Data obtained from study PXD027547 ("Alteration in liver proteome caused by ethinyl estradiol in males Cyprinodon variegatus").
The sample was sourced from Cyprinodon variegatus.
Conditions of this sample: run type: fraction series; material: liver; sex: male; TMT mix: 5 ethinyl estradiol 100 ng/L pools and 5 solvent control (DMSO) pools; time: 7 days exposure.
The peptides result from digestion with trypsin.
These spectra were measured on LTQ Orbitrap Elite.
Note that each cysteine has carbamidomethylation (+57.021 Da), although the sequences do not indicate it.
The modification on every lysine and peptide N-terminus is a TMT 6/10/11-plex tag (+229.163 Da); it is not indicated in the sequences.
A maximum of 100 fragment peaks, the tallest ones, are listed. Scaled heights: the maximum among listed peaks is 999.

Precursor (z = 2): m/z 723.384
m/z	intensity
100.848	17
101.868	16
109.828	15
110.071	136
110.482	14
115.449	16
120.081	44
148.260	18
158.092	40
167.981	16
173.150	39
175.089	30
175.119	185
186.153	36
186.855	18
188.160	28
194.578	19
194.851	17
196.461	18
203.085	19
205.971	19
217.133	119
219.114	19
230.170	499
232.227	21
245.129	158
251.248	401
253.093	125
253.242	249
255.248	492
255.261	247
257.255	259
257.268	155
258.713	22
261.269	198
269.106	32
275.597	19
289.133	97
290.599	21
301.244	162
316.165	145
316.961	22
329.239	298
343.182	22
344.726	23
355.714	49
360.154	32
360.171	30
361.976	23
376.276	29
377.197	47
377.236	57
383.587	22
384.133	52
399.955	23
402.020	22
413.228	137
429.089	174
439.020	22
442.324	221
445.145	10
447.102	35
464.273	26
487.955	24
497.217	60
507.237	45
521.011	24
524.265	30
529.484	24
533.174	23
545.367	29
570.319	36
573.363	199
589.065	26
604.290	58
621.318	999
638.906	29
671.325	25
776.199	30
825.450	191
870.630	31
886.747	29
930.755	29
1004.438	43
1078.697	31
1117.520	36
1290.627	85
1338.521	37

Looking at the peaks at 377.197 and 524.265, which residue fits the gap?
The peaks are 147.068 apart, matching phenylalanine (F) with residue mass 147.068.

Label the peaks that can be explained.
110.071 -> imm H, 120.081 -> imm F, 158.092 -> y1-NH3, 175.119 -> y1, 230.170 -> tag ion, 289.133 -> y2-NH3, 301.244 -> a1, 316.165 -> PFA internal, 329.239 -> b1, 360.154 -> DPF internal, 360.171 -> y3-NH3, 377.197 -> y3, 384.133 -> MHD internal, 413.228 -> b5++, 442.324 -> b2, 497.217 -> IMHD internal, 507.237 -> y4-NH3, 524.265 -> y4, 545.367 -> a3, 573.363 -> b3, 604.290 -> y5-NH3, 621.318 -> y5, 825.450 -> b5, 1004.438 -> y8, 1117.520 -> y9

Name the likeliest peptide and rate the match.
VIMHDPFAMR
Confidence: confident, 99%

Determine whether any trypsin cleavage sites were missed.
No.